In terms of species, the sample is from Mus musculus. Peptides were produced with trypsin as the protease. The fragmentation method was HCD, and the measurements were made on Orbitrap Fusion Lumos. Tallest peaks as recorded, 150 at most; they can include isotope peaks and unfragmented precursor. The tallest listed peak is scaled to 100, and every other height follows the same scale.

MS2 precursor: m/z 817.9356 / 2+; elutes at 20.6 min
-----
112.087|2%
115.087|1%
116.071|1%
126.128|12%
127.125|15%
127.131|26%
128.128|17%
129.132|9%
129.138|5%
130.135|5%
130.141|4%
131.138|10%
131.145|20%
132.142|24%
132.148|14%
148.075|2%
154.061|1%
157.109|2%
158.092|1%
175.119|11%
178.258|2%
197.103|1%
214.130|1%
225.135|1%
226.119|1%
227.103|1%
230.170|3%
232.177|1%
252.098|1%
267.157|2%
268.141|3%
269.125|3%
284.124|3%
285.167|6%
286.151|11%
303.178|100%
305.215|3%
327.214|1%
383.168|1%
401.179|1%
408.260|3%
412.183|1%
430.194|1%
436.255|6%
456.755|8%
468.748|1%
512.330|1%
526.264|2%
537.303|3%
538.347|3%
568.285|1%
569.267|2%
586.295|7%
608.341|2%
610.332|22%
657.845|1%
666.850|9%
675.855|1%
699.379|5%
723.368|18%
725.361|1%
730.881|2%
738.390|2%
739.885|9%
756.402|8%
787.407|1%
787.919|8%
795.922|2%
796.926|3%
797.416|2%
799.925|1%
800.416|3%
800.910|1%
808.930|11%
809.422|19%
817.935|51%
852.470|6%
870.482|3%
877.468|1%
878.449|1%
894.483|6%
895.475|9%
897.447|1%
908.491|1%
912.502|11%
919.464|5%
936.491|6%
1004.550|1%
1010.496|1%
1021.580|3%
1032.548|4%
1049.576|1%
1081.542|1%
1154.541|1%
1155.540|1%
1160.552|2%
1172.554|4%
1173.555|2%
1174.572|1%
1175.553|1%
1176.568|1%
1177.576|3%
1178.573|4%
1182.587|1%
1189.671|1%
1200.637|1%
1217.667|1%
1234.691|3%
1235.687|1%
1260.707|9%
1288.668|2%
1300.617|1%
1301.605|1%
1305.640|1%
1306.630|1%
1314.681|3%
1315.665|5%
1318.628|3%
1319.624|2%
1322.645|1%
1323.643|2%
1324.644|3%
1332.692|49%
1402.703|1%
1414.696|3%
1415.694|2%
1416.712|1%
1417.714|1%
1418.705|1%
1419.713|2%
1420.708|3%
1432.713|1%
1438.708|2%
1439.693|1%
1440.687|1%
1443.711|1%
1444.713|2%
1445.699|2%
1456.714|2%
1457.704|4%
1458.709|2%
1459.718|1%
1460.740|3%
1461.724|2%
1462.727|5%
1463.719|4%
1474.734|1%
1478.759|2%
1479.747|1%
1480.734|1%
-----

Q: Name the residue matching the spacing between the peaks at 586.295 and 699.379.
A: The distance between the peaks is 113.084, which fits the residue mass of leucine or isoleucine (L/I), 113.084.

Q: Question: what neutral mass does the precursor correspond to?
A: 1633.857 Da [(m/z − 1.00728) × 2].

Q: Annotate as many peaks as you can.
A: {"175.119": "y1 +R", "303.178": "y2 +Q", "586.295": "y5 +PAD", "699.379": "y6 +L", "912.502": "y8 +GR", "456.755": "y8²⁺", "436.255": "b1 +[TMTpro]-M", "537.303": "b2 +T", "608.341": "b3 +A", "723.368": "b4 +D", "936.491": "b6 +GR", "468.748": "b6²⁺", "1049.576": "b7 +L", "1217.667": "b9 +PA", "1332.692": "b10 +D", "666.850": "b10²⁺", "1460.740": "b11 +Q", "730.881": "b11²⁺", "157.109": "y1-H2O", "158.092": "y1-NH3", "285.167": "y2-H2O", "286.151": "y2-NH3", "401.179": "y3-NH3", "568.285": "y5-H2O", "569.267": "y5-NH3", "895.475": "y8-NH3", "1010.496": "y9-NH3", "1081.542": "y10-NH3", "1182.587": "y11-NH3", "919.464": "b6-NH3", "1032.548": "b7-NH3", "1200.637": "b9-NH3", "1314.681": "b10-H2O", "1315.665": "b10-NH3", "657.845": "b10-H2O²⁺", "408.260": "a1", "908.491": "a6", "1021.580": "a7", "1189.671": "a9", "808.930": "precursor-H2O²⁺", "809.422": "precursor-NH3²⁺", "817.935": "precursor²⁺", "214.130": "GR internal", "284.124": "PAD internal", "327.214": "GRL internal", "412.183": "PADQ internal", "112.087": "R-NH3 immonium", "305.215": "tag ion", "126.128": "reporter", "127.125": "reporter", "127.131": "reporter", "128.128": "reporter", "129.132": "reporter", "129.138": "reporter", "130.135": "reporter", "130.141": "reporter", "131.138": "reporter", "131.145": "reporter", "132.142": "reporter", "132.148": "reporter"}

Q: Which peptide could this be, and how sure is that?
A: [TMTpro]-MTADGRLPADQR - near certain, 99%

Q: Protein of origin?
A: Mitochondrial 2-oxoglutarate/malate carrier protein (Slc25a11, Q9CR62), residues 147 to 158.